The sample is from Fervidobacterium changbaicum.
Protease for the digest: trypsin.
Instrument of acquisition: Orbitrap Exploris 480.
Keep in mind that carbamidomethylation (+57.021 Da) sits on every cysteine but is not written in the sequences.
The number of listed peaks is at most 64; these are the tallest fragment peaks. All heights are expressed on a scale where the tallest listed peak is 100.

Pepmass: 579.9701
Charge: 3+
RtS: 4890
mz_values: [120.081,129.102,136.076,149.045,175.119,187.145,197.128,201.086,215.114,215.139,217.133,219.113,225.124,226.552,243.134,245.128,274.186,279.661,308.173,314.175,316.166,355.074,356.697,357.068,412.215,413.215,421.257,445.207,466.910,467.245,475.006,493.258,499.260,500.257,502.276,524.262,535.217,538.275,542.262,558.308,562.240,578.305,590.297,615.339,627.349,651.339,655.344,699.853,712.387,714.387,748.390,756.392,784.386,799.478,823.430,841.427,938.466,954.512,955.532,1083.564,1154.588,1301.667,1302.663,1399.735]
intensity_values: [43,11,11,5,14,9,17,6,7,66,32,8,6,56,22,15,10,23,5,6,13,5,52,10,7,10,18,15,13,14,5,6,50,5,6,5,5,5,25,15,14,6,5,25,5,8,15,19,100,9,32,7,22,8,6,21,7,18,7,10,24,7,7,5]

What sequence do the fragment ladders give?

The neutral mass of the precursor (m/z 579.9701, 3+) is 1736.888 Da.

y series, read from the C-terminus, beginning at water plus a proton (19.018):
y1 175.119: +156.101 = R
y2 274.186: +99.067 = V
y3 421.257: +147.071 = F
y4 558.308: +137.051 = H
y5 615.339: +57.031 = G
y6 712.387: +97.048 = P
y7 841.427: +129.040 = E
y8 954.512: +113.085 = L/I
y9 1083.564: +129.052 = E
y10 1154.588: +71.024 = A
y11 1301.667: +147.079 = F
Mass difference, last y ion to MH+: 436.23 = a gap that this step does not resolve

With a proton (1.007) as the starting point, the b ladder from the N-terminus reads:
b2 243.134: +242.127 = tentatively E + L/I, or K + N, order unknown
b? 655.344: +412.210 = a gap that this step does not resolve
b? 784.386: +129.042 = E

Given the precursor mass, the b ion at 243.134 and the y ion at 1301.667 break bonds that are 194.10 apart: a mass that would fit P + P

Combined: [gap 242.127][gap 194.10]FAELEPGHFVR. These steps give only the mass of each gap. Leu and Ile weigh the same, so both are written L.

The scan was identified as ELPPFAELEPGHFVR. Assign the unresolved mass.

- EL: calculated 242.127, observed 242.127
- PP: calculated 194.106, observed 194.10
Total: 1736.889 Da calculated, 1736.888 Da from the precursor.

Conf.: secure, 99%
Assigned peaks: 175.119 (y1 +R), 274.186 (y2 +V), 421.257 (y3 +F), 558.308 (y4 +H), 279.661 (y4^2+), 615.339 (y5 +G), 308.173 (y5^2+), 712.387 (y6 +P), 356.697 (y6^2+), 841.427 (y7 +E), 954.512 (y8 +L), 1083.564 (y9 +E), 1154.588 (y10 +A), 1301.667 (y11 +F), 651.339 (y11^2+), 699.853 (y12^2+ +P), 466.910 (y12^3+), 748.390 (y13^2+ +P), 499.260 (y13^3+), 243.134 (b2 +EL), 655.344 (b6), 784.386 (b7 +E), 823.430 (y7-18), 412.215 (y7-18^2+), 225.124 (b2-18), 215.139 (a2), 627.349 (a6), 756.392 (a7), 201.086 (int AE), 217.133 (int PF-28), 219.113 (int FA), 245.128 (int PF), 316.166 (int PFA), 413.215 (int PPFA), 445.207 (int PFAE), 538.275 (int PGHFV), 542.262 (int PPFAE), 120.081 (immonium F), 467.245 (y12^3+ M+1), 1302.663 (y11 M+1)